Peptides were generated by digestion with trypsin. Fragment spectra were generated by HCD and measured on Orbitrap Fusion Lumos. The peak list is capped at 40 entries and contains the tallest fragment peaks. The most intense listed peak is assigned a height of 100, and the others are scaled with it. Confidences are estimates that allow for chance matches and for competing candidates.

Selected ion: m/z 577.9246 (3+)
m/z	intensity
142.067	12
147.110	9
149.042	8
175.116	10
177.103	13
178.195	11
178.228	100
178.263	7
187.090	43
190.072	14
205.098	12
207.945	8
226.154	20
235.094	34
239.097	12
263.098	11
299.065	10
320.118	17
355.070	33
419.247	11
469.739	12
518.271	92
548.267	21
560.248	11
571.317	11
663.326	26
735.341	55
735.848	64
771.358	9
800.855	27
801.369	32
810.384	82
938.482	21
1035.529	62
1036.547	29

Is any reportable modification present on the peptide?
Nope.

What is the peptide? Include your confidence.
1. MMGFDDPKFDELMR - almost certain

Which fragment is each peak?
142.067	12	?
147.110	9	?
149.042	8	?
175.116	10	y1
177.103	13	internal GF-CO
178.195	11	?
178.228	100	?
178.263	7	?
187.090	43	?
190.072	14	?
205.098	12	internal GF
207.945	8	?
226.154	20	internal PK
235.094	34	a2
239.097	12	?
263.098	11	?
299.065	10	?
320.118	17	?
355.070	33	?
419.247	11	y3
469.739	12	y7 2+
518.271	92	y8 2+
548.267	21	?
560.248	11	?
571.317	11	?
663.326	26	y5
735.341	55	y12 2+
735.848	64	y12 2+ 13C
771.358	9	?
800.855	27	y13 2+
801.369	32	?
810.384	82	y6
938.482	21	y7
1035.529	62	y8
1036.547	29	?

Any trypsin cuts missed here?
n = 1; after K8.

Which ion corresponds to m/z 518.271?
m/z 518.271, ion y8 2+, the last 8 residues (PKFDELMR), charge 2+.